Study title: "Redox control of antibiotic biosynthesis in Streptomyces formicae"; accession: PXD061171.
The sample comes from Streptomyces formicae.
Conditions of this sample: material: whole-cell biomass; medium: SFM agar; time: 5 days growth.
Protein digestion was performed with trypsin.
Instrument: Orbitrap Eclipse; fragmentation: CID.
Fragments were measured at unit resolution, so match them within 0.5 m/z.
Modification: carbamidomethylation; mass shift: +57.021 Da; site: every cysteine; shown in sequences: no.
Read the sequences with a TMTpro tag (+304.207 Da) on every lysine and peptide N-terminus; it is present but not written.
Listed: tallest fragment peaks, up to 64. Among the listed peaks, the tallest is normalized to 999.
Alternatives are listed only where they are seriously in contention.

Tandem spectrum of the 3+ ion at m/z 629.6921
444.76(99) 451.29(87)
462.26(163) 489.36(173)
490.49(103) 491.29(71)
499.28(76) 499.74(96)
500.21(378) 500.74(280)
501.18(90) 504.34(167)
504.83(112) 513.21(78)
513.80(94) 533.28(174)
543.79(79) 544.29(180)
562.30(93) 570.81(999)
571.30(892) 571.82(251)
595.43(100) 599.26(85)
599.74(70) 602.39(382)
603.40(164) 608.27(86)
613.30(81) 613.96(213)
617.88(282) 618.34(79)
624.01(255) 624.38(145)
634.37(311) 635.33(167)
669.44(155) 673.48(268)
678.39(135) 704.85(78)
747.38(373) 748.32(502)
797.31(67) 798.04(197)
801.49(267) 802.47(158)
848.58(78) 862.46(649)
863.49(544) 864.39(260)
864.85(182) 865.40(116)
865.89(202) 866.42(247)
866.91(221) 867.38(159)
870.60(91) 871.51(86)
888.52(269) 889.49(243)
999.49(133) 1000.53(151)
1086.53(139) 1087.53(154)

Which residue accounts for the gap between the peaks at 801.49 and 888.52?
The residue matching the gap of 87.03 is serine (S), residue mass 87.03.

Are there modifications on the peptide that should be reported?
No, there is none to report.

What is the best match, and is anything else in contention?
LALAQSHDITASVTR
Confidence: 99%
Runners-up: none in contention

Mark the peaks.
- 462.26: y4
- 533.28: y5
- 634.37: y6
- 747.38: y7
- 862.46: y8
- 999.49: y9
- 500.21: y9^2
- 1086.53: y10
- 543.79: y10^2
- 608.27: y11^2
- 489.36: b2
- 602.39: b3
- 673.48: b4
- 801.49: b5
- 888.52: b6
- 513.80: b7^2
- 570.81: b8^2
- 618.34: b9-H2O^2
- 624.01: precursor-H2O^3
- 603.40: b3 M+1
- 635.33: y6 M+1
- 802.47: b5 M+1

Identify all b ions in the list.
b2, b3, b4, b5, b6, b7 and b8.

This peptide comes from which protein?
Dihydrolipoamide dehydrogenase (KY5_5052, A0A291QE33), residues 102 to 116; it is shared, with other genes numbering 1.

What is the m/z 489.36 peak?
The peak at m/z 489.36 belongs to b2, i.e. the first 2 residues (LA), charge 1+.